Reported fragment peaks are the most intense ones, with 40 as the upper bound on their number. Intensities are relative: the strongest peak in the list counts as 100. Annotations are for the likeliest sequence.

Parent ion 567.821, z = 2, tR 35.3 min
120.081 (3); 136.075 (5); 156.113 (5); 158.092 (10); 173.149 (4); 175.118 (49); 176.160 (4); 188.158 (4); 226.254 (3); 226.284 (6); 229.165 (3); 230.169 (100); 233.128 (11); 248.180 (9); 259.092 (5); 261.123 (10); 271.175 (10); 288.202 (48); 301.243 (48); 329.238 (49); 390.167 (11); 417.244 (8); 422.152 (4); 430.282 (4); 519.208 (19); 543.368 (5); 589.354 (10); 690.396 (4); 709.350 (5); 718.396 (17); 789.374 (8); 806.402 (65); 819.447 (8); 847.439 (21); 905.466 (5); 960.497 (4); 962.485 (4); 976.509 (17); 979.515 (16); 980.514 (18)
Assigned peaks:
175.118: y1 +R
288.202: y2 +I
417.244: y3 +E
709.350: y5 +YE
806.402: y6 +P
329.238: b1 +(tmt)-V
589.354: b3 +PY
718.396: b4 +E
847.439: b5 +E
158.092: y1-NH3
271.175: y2-NH3
789.374: y6-NH3
301.243: a1
690.396: a4
819.447: a5
233.128: internal-PY-CO
259.092: internal-EE
261.123: internal-PY
390.167: internal-PYE
422.152: internal-YEE
519.208: internal-PYEE
136.075: Imm-Y
230.169: intact tag
Best hit: (tmt)-VPYEEIR
Assignment confidence: near certain
Calculated mass: 1133.6284 Da
Matched intensity: 82%
Bonds covered: 6 of 6
Protein: Protein diaphanous homolog 3 (DIAPH3, Q9NSV4)
Protein positions: 732-738
Protein's organism: Homo sapiens

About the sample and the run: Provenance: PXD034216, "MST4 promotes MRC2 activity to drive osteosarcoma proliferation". This sample is of Homo sapiens origin. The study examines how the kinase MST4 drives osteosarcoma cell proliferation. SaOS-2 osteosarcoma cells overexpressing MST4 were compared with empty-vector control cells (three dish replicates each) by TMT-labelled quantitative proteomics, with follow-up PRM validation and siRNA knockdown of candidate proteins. Conditions of this sample: strain: SaOS-2; material: osteosarcoma cells; tmt mix: MST4 overexpression and empty vector control, three replicates each. Digestion of the proteins employed trypsin. Fragmentation was carried out by HCD, with Orbitrap Fusion as the instrument.